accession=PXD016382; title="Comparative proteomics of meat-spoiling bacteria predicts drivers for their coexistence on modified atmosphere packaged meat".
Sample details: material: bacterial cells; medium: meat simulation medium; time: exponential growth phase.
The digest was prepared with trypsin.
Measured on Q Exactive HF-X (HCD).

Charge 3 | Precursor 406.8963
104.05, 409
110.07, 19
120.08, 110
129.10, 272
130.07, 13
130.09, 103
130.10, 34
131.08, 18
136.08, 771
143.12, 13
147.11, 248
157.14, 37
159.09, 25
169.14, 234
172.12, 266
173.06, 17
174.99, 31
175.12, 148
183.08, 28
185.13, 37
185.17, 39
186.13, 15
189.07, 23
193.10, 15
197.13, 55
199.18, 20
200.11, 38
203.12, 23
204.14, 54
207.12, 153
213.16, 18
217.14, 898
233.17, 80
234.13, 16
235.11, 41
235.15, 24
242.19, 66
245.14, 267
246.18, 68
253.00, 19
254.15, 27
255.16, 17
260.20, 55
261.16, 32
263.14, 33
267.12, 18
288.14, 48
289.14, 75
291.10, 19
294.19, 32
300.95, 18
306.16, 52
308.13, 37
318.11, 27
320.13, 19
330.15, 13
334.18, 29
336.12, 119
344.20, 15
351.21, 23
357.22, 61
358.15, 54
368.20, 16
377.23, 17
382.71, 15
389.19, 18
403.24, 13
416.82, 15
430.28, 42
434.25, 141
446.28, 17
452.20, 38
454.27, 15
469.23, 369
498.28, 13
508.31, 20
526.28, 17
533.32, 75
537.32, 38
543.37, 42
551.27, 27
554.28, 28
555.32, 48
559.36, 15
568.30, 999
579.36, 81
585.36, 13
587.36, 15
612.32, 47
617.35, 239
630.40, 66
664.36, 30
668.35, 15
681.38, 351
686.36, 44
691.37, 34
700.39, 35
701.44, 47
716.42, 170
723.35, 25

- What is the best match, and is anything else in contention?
  KLDPTMVGMVK (confidence 0.99)

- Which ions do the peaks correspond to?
  immonium M 104.05, y1-H2O+ 129.10, y1+ 147.11, y4+ 434.25, y1-NH3+ 130.09, y5+ 533.32, y2+ 246.18, b2+ 242.19, b3+ 357.22, b5+ 555.32, b6+ 686.36, y6+ 664.36, y3+ 377.23, b6-H2O+ 668.35, b4+ 454.27

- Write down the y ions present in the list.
  y1, y2, y3, y4, y5 and y6.

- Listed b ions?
  b2, b3, b4, b5 and b6.